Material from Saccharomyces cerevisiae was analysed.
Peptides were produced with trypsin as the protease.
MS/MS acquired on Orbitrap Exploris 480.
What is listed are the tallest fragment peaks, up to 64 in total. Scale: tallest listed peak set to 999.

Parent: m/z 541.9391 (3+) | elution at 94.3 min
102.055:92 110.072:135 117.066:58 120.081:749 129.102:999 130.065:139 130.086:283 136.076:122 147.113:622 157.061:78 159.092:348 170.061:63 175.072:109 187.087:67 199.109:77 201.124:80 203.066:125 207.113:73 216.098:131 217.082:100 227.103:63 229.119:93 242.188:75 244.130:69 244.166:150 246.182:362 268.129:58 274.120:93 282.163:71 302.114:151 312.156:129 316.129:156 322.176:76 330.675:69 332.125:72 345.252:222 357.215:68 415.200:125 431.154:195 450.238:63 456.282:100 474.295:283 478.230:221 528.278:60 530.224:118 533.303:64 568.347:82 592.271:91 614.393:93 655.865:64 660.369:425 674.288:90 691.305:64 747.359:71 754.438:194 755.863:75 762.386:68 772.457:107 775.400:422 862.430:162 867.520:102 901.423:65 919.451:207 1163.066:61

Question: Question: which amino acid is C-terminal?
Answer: Lysine, i.e. K.

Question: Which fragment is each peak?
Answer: 147.113 is y_1; 246.182 is y_2; 345.252 is y_3; 474.295 is y_4; 660.369 is y_5; 775.400 is y_6; 862.430 is y_7; 919.451 is y_8; 755.863 is y_13²⁺; 242.188 is b_2; 357.215 is b_3; 762.386 is b_7; 129.102 is y_1-H2O; 130.086 is y_1-NH3; 456.282 is y_4-H2O; 322.176 is y_5-NH3²⁺; 747.359 is y_13-NH3²⁺; 175.072 is internal-DS-CO; 201.124 is internal-EV-CO; 203.066 is internal-DS; 229.119 is internal-EV; 244.130 is internal-KD; 274.120 is internal-DW-CO; 302.114 is internal-DW; 316.129 is internal-WE; 415.200 is internal-WEV; 431.154 is internal-DWE; 478.230 is internal-KDSF; 530.224 is internal-DWEV; 102.055 is imm E; 120.081 is imm F; 159.092 is imm W

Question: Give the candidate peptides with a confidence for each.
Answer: IKDSFNGSDWEVVK
Posterior probability: 99%

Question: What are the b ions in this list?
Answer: b2, b3 and b7.

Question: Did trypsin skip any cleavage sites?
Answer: Missed cleavage count: 1; located after K2.